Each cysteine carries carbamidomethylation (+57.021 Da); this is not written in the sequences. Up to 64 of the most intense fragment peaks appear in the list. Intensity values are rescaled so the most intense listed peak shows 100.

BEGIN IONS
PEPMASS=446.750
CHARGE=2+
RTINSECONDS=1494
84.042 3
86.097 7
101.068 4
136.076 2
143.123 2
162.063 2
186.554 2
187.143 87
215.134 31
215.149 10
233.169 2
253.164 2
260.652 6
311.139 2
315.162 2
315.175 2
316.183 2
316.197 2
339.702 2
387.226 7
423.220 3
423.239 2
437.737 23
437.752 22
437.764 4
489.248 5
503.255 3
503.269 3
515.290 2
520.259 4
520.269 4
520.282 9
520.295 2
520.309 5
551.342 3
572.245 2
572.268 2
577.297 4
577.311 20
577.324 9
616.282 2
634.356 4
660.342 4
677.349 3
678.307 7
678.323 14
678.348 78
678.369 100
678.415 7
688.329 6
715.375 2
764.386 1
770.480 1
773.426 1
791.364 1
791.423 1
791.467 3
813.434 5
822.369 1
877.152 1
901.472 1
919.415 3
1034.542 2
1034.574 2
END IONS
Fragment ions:
y3 +FTR 423.239
y4 +P 520.282
y4²⁺ 260.652
y5 +G 577.311
y6 +T 678.348
b3 +TLT 316.183
y4-NH3 503.255
y6-H2O 660.342
y7-H2O 773.426
y7-H2O²⁺ 387.226
a2 187.143
precursor-H2O²⁺ 437.737
Imm-L/I 86.097
Sequences that fit:
1. TLTGPFTR (0.95)
Modified residues: none
Explained intensity: 44%
Bonds covered: 4 of 7
Taxon: Streptomyces globisporus

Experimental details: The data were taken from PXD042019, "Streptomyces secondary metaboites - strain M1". Sample origin: Streptomyces globisporus. Recorded for this sample: strain: M1 (rhizosphere isolate); material: mycelium (intracellular proteins); time: 3 days; extract: tryptic/Lys-C peptides of TCA-precipitated protein. The proteins were cleaved with trypsin. The mass spectrometer used for acquisition was TripleTOF 5600.